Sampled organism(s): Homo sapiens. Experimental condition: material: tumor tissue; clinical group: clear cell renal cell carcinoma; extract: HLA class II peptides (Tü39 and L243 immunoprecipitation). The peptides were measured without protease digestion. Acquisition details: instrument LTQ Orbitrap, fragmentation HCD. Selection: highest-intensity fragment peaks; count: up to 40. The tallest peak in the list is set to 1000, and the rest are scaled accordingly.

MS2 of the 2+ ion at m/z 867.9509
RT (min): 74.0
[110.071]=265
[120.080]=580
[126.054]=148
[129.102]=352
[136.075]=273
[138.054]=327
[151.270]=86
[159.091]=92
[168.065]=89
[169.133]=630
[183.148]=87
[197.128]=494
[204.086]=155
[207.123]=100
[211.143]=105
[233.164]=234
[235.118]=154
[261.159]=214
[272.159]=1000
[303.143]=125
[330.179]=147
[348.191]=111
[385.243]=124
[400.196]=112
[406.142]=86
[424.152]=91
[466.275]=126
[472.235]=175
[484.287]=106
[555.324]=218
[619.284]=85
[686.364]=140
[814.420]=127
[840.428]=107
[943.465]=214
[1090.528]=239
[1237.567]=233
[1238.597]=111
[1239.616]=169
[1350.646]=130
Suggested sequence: AGNKLAMQEFM(ox)ILPVG
ID confidence: almost certain
Other possibilities: none found
Mods: oxidation on M11
Chemical formula: C77H127N19O22S2
Precursor error: +1.6 ppm
Share of listed intensity explained: 60%
Cleavages seen: 9 of 15
Matched peaks: y3 at 272.159 | y4 at 385.243 | b5 at 484.287 | b6 at 555.324 | b7 at 686.364 | b8 at 814.420 | b9 at 943.465 | b9²⁺ at 472.235 | b10 at 1090.528 | b11 at 1237.567 | b11²⁺ at 619.284 | b12 at 1350.646 | b5-H2O at 466.275 | internal-PV-CO at 169.133 | internal-LP-CO at 183.148 | internal-PV at 197.128 | internal-LP at 211.143 | internal-EFM(ox)-H2O at 406.142 | internal-EFM(ox) at 424.152 | F immonium at 120.080